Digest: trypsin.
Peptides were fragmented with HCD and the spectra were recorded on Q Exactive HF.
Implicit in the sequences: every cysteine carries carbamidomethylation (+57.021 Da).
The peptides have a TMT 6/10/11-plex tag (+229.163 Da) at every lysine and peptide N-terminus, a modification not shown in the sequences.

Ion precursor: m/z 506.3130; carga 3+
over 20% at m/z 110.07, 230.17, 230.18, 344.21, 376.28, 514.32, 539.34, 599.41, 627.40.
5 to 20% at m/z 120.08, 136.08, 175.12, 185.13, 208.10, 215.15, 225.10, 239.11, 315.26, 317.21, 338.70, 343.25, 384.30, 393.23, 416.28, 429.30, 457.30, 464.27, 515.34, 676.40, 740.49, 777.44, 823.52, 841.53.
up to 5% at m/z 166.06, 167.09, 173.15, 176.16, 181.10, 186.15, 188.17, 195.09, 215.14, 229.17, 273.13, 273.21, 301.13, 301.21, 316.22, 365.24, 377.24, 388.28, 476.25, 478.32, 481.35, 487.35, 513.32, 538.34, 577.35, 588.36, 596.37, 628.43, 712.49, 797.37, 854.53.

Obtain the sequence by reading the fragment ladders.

For precursor m/z 506.3130 and charge 3+: neutral mass 1515.917 Da.

y series (read from the C-terminus; start 19.018, water plus a proton):
y1 376.28: +357.26 = K(+229.16)
y2 539.34: +163.06 = Y
y3 676.40: +137.06 = H
y4 777.44: +101.04 = T
MH+ - last y ion: 739.48 = a gap, left open

b ions read from the N-terminal end; the starting point is a proton (1.007):
b1 344.21: +343.20 = N with the terminal +229.16
b2 457.30: +113.09 = L/I
b3 514.32: +57.02 = G
b4 627.40: +113.08 = L/I
b5 740.49: +113.09 = L/I
b6 841.53: +101.04 = T
Remainder from the last b ion to MH+ minus water: 657.38 = a gap, left open

Peptide matched to the spectrum: NIGIITHYK, computed mass 1515.918 Da. Telling L from I takes more than these masses.

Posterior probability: 0.99
What each peak is: [(376.28, "y1+"), (539.34, "y2+"), (676.40, "y3+"), (338.70, "y3++"), (777.44, "y4+"), (344.21, "b1+"), (457.30, "b2+"), (514.32, "b3+"), (627.40, "b4+"), (740.49, "b5+"), (841.53, "b6+"), (823.52, "b6-H2O+"), (316.22, "a1+"), (429.30, "a2+"), (599.41, "a4+"), (712.49, "a5+"), (215.14, "int(IT)"), (239.11, "int(TH)"), (273.13, "int(HY-CO)"), (301.13, "int(HY)"), (110.07, "immonium H"), (136.08, "immonium Y"), (230.17, "cleaved tag")]